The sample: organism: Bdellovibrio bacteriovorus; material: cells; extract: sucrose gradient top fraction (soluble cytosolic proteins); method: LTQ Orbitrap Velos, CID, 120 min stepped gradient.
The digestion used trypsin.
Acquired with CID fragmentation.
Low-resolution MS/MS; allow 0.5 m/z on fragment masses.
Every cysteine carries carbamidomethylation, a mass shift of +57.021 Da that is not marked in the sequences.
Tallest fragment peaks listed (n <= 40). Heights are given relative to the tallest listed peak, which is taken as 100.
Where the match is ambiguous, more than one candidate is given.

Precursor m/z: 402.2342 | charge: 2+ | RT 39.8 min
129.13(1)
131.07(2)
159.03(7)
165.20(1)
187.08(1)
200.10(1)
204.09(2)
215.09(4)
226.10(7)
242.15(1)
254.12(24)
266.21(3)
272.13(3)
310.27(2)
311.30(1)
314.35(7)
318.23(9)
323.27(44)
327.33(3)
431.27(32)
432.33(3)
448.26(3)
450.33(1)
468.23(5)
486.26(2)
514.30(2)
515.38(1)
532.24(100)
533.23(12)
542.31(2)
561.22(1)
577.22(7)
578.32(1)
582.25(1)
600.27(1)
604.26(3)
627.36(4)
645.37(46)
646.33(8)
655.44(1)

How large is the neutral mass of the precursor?
Neutral mass: 802.454 Da; formula: (m/z − 1.00728) × 2.

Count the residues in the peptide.
Its length is 8 residues.

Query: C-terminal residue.
Lysine, written K.

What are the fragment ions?
204.09 -> y2 +GK; 318.23 -> y3 +N; 431.27 -> y4 +I; 532.24 -> y5 +T; 645.37 -> y6 +I; 323.27 -> y6 2+; 159.03 -> b2 +GT; 272.13 -> b3 +I; 627.36 -> y6-H2O; 254.12 -> b3-H2O; 468.23 -> b5-H2O; 131.07 -> a2; 432.33 -> y4 13C; 533.23 -> y5 13C; 646.33 -> y6 13C

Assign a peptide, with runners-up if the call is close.
  GTITINGK 99%

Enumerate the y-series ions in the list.
y2, y3, y4, y5 and y6.

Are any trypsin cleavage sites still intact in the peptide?
There are none.